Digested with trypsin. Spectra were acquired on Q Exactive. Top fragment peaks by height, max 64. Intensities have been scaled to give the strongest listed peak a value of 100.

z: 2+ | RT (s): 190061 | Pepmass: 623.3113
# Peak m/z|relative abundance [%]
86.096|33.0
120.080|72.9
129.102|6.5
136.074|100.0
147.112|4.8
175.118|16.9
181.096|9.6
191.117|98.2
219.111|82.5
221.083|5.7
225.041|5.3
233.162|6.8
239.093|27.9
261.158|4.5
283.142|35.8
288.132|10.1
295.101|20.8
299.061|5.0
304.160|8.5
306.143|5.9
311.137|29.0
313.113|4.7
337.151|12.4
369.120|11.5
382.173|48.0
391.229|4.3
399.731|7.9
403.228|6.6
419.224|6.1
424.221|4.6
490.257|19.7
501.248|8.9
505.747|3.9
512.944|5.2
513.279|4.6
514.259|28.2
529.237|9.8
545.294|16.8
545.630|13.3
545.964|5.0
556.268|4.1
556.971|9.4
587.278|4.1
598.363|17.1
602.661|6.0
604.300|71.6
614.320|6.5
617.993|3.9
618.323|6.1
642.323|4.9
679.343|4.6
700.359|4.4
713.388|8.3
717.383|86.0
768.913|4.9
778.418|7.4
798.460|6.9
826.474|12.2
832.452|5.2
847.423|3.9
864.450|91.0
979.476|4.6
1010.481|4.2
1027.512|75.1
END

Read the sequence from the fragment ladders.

Precursor record: m/z 623.3113 | charge 2+ | neutral mass 1244.608 Da.

y ladder, read from the C-terminal end, beginning with water plus a proton (19.018):
y1 175.118: +156.100 = R
y2 304.160: +129.042 = E
y3 403.228: +99.068 = V
y4 490.257: +87.029 = S
y5 604.300: +114.043 = N
y6 717.383: +113.083 = L/I
y7 864.450: +147.067 = F
y8 1027.512: +163.062 = Y
Final y -> MH+: 218.10 = maybe A + F; order not shown

b-ion ladder, read starting at the N-terminus, from a single proton (1.007):
b2 219.111: +218.104 = maybe A + F; order not shown
b3 382.173: +163.062 = Y
b4 529.237: +147.064 = F
b5 642.323: +113.086 = L/I

Reading, N- to C-terminus: {218.104}YFLNSVER (unresolved stretches are given as masses). Read L as L or I.

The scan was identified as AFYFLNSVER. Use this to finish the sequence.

218.104: AF, 218.106 by calculation
Peptide mass: 1244.619 Da (calculated).

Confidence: high
Interpreted peaks: 175.118 y1, 304.160 y2, 403.228 y3, 490.257 y4, 604.300 y5, 717.383 y6, 864.450 y7, 1027.512 y8, 514.259 y8++, 219.111 b2, 382.173 b3, 529.237 b4, 642.323 b5, 587.278 y5-NH3, 700.359 y6-NH3, 847.423 y7-NH3, 1010.481 y8-NH3, 505.747 y8-NH3++, 191.117 a2, 501.248 a4, 233.162 int(FL-CO), 261.158 int(FL), 283.142 int(FY-CO), 311.137 int(FY), 424.221 int(YFL), 86.096 immonium L/I, 120.080 immonium F, 136.074 immonium Y